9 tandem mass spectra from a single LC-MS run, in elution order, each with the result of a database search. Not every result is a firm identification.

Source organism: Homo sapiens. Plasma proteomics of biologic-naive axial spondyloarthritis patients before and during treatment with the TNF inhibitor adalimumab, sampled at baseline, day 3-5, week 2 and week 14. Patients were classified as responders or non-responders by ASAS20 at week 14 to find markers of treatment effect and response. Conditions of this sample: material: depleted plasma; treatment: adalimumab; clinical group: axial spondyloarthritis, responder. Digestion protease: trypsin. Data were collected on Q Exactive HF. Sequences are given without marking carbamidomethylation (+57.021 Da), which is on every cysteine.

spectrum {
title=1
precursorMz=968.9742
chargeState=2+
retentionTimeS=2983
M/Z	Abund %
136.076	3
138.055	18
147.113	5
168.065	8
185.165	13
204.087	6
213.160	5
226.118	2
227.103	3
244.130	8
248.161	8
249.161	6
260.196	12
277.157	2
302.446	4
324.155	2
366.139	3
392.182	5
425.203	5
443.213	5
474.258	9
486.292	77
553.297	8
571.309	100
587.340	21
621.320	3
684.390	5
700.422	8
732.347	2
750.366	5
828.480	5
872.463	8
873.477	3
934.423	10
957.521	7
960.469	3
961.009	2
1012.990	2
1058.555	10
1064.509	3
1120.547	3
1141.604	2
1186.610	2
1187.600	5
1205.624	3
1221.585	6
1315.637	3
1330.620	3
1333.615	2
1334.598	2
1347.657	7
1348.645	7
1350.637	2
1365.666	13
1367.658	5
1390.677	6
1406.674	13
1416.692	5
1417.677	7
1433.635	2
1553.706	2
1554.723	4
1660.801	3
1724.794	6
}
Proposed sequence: VIGNM(diox)GQTM(ox)EQLTPELK, probability 90%
PTMs: dioxidation on M5 and oxidation on M9
Elemental formula: C80H137N21O30S2
Monoisotopic mass: 1935.9282 Da
Mass error: +2.9 ppm
Residues the ladder does not order: V1-I2, G3-N4, G6-Q7, T8-M9, P14-E15
Matched peaks:
* 147.113 = y(1)
* 185.165 = a(2)
* 213.160 = b(2)
* 260.196 = y(2)
* 486.292 = y(4)
* 587.340 = y(5)
* 700.422 = y(6)
* 732.347 = b(7)
* 828.480 = y(7)
* 957.521 = y(8)
* 960.469 = p-NH3(2+)
* 1141.604 = y(10)-CH4SO
* 1187.600 = y(10)-H2O
* 1205.624 = y(10)
* 1315.637 = y(11)-H2O
* 1390.677 = y(12)
* 1433.635 = b(13)-H2O
* 1553.706 = y(13)
* 1554.723 = y(13)+i
* 1724.794 = y(15)

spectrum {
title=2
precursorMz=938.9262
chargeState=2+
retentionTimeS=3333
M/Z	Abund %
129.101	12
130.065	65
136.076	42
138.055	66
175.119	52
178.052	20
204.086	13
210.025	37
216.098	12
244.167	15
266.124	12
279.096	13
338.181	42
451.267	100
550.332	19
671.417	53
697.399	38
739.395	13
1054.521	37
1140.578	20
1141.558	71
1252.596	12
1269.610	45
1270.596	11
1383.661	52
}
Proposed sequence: YN(deam)SQNQSNNQ(deam)FVLYR, probability 60% / YN(deam)SQNQSN(deam)NQFVLYR, probability 20% / YN(deam)SQNQSNN(deam)QFVLYR, probability 20%
Matched peaks for the first candidate:
* 136.076 = Imm-Y
* 175.119 = y(1)
* 216.098 = int(SQ)
* 279.096 = b(2)
* 338.181 = y(2)
* 451.267 = y(3)
* 550.332 = y(4)
* 697.399 = y(5)
* 1054.521 = y(8)
* 1141.558 = y(9)
* 1252.596 = y(10)-NH3
* 1269.610 = y(10)
* 1383.661 = y(11)

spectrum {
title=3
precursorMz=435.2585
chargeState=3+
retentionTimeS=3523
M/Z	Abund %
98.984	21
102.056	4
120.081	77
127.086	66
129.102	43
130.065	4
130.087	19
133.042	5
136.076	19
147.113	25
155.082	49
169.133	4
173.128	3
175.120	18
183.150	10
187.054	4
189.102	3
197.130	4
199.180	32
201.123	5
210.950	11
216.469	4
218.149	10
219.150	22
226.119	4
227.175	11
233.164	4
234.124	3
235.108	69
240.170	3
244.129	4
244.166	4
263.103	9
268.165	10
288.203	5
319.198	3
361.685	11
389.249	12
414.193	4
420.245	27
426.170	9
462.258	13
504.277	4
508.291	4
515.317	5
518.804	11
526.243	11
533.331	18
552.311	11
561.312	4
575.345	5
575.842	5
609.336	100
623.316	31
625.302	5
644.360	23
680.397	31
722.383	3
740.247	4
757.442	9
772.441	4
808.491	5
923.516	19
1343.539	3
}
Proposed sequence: GPLLN(deam)KFLTTAK, probability 99%
PTMs: deamidation on N5
Elemental formula: C61H102N14O17
Monoisotopic mass: 1302.7547 Da
Mass error: -0.8 ppm
Residues the ladder does not order: G1-P2
Matched peaks:
* 120.081 = Imm-F
* 127.086 = a(2)
* 129.102 = y(1)-H2O
* 130.087 = y(1)-NH3
* 147.113 = y(1)
* 155.082 = b(2)
* 199.180 = int(LL-CO)
* 201.123 = y(2)-NH3
* 218.149 = y(2)
* 227.175 = int(LL)
* 240.170 = a(3)
* 244.129 = int(N(deam)K)
* 268.165 = b(3)
* 319.198 = y(3)
* 420.245 = y(4)
* 462.258 = y(8)(2+)
* 504.277 = int(LN(deam)KF)
* 515.317 = y(5)-H2O
* 518.804 = y(9)(2+)
* 533.331 = y(5)
* 575.345 = y(10)(2+)
* 575.842 = y(10)(2+)+i
* 680.397 = y(6)
* 808.491 = y(7)
* 923.516 = y(8)

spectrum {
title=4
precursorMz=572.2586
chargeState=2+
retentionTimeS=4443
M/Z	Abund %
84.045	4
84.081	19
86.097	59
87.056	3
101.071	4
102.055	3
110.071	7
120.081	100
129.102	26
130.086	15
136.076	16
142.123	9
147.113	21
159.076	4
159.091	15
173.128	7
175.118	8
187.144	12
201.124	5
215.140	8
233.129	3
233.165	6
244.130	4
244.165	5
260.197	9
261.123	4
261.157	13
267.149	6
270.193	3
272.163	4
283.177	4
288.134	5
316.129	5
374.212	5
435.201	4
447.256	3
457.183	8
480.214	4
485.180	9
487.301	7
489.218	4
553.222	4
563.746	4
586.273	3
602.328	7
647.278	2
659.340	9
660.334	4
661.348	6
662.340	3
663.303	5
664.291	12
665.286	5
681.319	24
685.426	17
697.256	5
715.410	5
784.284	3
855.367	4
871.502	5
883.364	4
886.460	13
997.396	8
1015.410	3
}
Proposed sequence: none found

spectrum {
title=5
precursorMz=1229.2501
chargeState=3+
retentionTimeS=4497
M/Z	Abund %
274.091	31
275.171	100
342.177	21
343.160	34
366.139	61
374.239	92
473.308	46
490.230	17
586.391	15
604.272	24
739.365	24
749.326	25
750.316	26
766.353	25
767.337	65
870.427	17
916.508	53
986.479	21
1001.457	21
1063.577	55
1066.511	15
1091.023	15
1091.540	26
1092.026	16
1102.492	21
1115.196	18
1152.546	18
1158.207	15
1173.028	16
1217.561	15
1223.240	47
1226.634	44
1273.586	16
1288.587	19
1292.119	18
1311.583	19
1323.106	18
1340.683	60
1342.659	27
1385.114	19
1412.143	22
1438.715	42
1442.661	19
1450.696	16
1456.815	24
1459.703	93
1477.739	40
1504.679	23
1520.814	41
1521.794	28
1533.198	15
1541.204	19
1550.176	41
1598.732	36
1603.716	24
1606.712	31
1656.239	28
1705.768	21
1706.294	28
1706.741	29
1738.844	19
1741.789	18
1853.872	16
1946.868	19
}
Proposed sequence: N(deam)VQFNYPHTSVTDVTQNNFHNYFGGSEIVVAGK isolated at M+1, probability 90%
PTMs: deamidation on N1
Elemental formula: C165H238N44O53
Monoisotopic mass: 3683.7281 Da
Residues the ladder does not order: N1-Q3, P7-H8, S10-V11, T12-D13, T15-N17, N18-F19, G24-E27, A31-K33
Matched peaks:
* 275.171 = y(3)
* 343.160 = b(3)
* 374.239 = y(4)
* 473.308 = y(5)
* 490.230 = b(4)
* 586.391 = y(6)
* 604.272 = b(5)
* 739.365 = y(14)(2+)
* 749.326 = b(6)-H2O
* 750.316 = b(6)-NH3
* 767.337 = b(6)
* 916.508 = y(10)
* 1001.457 = b(8)
* 1063.577 = y(11)
* 1091.023 = y(20)(2+)
* 1102.492 = b(9)
* 1173.028 = b(20)(2+)
* 1223.240 = p-NH3(3+)
* 1226.634 = y(12)
* 1288.587 = b(11)
* 1292.119 = y(24)(2+)
* 1311.583 = b(22)(2+)
* 1340.683 = y(13)
* 1342.659 = y(25)(2+)
* 1385.114 = b(23)(2+)
* 1450.696 = y(27)-H2O(2+)
* 1459.703 = y(27)(2+)
* 1477.739 = y(14)
* 1504.679 = b(13)
* 1550.176 = b(27)(2+)
* 1603.716 = b(14)
* 1606.712 = b(28)(2+)
* 1656.239 = b(29)(2+)
* 1705.768 = b(30)(2+)
* 1738.844 = y(16)
* 1946.868 = b(17)

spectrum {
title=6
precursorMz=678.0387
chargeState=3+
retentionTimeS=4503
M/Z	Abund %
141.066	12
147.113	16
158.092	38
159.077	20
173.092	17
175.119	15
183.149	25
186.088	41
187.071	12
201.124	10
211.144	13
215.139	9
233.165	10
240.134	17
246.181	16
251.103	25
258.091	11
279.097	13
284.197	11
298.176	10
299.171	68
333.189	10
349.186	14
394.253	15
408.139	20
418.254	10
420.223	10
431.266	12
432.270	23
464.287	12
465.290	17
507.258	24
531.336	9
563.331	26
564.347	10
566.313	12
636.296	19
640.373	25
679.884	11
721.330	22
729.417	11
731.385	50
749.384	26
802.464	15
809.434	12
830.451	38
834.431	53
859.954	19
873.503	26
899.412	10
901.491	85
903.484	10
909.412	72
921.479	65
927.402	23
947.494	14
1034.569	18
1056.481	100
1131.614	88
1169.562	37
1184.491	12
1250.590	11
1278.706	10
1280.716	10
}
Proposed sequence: unassigned

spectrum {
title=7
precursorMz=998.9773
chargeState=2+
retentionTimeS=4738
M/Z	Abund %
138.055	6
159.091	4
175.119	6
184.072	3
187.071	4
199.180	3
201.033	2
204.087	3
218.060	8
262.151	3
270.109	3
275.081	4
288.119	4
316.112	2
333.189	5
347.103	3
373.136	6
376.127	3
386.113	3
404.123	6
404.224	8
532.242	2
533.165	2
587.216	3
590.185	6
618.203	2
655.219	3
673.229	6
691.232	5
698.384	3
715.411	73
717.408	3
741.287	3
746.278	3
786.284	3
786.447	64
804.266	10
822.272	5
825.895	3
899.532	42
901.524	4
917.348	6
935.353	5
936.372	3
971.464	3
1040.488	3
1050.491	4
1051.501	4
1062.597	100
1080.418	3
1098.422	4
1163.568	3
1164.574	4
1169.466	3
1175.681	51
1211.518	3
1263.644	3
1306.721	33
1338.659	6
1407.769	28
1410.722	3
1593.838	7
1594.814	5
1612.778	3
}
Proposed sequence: unassigned

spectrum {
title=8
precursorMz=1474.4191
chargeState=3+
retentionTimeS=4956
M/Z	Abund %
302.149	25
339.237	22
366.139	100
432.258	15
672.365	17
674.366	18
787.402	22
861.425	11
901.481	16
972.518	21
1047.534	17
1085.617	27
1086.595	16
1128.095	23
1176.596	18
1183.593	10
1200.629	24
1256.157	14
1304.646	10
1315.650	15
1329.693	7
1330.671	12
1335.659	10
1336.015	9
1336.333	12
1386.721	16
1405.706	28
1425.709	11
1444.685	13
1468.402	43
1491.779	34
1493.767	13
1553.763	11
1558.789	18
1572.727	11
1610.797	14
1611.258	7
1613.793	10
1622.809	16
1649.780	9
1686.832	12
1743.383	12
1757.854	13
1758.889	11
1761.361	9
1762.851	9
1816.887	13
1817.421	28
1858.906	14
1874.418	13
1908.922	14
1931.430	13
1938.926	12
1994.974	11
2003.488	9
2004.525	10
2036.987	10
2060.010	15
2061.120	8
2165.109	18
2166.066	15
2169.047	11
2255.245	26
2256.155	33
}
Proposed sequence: GFPIKEDFLEQ(deam)SEQLFGAKPVSLTGKQEDDLANINQWVK isolated at M+1, probability 65% / GFPIKEDFLEQSEQLFGAKPVSLTGKQ(deam)EDDLANINQWVK isolated at M+1, probability 25%
Matched peaks for the first candidate:
* 302.149 = b(3)
* 339.237 = int(PIK)
* 432.258 = y(3)
* 672.365 = b(6)
* 674.366 = y(5)
* 787.402 = b(7)
* 901.481 = y(7)
* 972.518 = y(8)
* 1047.534 = b(9)
* 1085.617 = y(9)
* 1128.095 = y(20)(2+)
* 1176.596 = b(10)
* 1183.593 = y(10)-NH3
* 1200.629 = y(10)
* 1256.157 = y(23)(2+)
* 1315.650 = y(11)
* 1329.693 = y(24)(2+)
* 1444.685 = y(12)
* 1468.402 = p-NH3(3+)
* 1572.727 = y(13)
* 1610.797 = b(29)(2+)
* 1613.793 = y(29)-H2O(2+)
* 1622.809 = y(29)(2+)
* 1649.780 = b(14)
* 1757.854 = y(15)
* 1762.851 = b(15)
* 1817.421 = b(33)(2+)
* 1858.906 = y(16)
* 1994.974 = b(36)(2+)
* 2003.488 = y(35)(2+)
* 2060.010 = y(36)(2+)
* 2166.066 = b(19)

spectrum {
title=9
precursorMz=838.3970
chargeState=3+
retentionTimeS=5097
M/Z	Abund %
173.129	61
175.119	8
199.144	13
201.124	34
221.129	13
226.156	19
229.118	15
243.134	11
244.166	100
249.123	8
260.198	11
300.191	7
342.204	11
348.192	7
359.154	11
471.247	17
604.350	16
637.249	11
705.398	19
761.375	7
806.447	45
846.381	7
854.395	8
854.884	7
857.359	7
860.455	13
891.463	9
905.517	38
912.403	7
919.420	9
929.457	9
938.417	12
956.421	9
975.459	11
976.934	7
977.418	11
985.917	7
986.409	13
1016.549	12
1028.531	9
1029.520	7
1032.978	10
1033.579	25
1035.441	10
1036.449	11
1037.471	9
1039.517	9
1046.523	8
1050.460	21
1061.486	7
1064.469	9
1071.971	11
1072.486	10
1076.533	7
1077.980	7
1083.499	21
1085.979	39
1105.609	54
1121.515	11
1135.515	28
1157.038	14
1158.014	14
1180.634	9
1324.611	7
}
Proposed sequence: SLFTDLEAENDVLHCVAFAVPK plus a potassium ion in place of a proton (+37.956 Da), site not determined, probability 90%
Matched peaks:
* 173.129 = a(2)
* 201.124 = b(2)
* 226.156 = y(2)-H2O
* 244.166 = y(2)
* 348.192 = b(3)
* 854.395 = y(15)(2+)
* 975.459 = y(17)(2+)
* 976.934 = b(17)(2+)
* 1028.531 = y(9)
* 1032.978 = y(18)(2+)
* 1050.460 = b(18)(2+)
* 1083.499 = y(19)(2+)
* 1085.979 = b(19)(2+)
* 1135.515 = b(20)(2+)
* 1157.038 = y(20)(2+)